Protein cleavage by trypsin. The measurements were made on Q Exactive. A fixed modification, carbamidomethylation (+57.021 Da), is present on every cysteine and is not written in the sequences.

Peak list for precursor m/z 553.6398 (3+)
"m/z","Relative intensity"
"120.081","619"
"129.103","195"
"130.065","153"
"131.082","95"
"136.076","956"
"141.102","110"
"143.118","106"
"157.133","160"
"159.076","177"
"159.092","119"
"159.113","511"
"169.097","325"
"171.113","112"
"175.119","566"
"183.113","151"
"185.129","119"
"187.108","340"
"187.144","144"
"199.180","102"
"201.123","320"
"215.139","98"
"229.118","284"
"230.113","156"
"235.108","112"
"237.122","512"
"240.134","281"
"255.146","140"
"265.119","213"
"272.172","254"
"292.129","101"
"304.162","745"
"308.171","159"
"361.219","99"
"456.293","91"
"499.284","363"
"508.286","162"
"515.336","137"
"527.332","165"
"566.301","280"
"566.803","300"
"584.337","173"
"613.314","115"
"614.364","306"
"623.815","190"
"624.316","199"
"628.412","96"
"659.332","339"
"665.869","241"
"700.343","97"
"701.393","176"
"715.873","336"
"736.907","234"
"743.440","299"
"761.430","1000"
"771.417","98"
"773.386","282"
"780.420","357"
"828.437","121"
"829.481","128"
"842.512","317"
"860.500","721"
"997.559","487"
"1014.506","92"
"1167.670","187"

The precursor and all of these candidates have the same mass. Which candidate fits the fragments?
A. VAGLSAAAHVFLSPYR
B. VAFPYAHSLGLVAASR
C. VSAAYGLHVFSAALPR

VSAAYGLHVFSAALPR, candidate C. Ion types: b and y; matched: 4 for A, 3 for B and 16 for C.

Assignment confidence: secure, 99%
Peak annotations:
Imm-F	120.081
internal SA-CO	131.082
Imm-Y	136.076
internal GL-CO	143.118
internal AL-CO	157.133
internal SA	159.076
a2	159.113
b2-H2O	169.097
internal GL	171.113
y1	175.119
internal AL	185.129
b2	187.108
internal SAA	230.113
internal AY	235.108
b3-H2O	240.134
y2-NH3	255.146
y2	272.172
internal AYG	292.129
internal GLH	308.171
y4	456.293
y9++	499.284
y5	527.332
y11++	584.337
y6	614.364
y12++	665.869
y13++	701.393
y14++	736.907
y7	761.430
y15-H2O++	771.417
y15++	780.420
y8	860.500
y9	997.559
y11	1167.670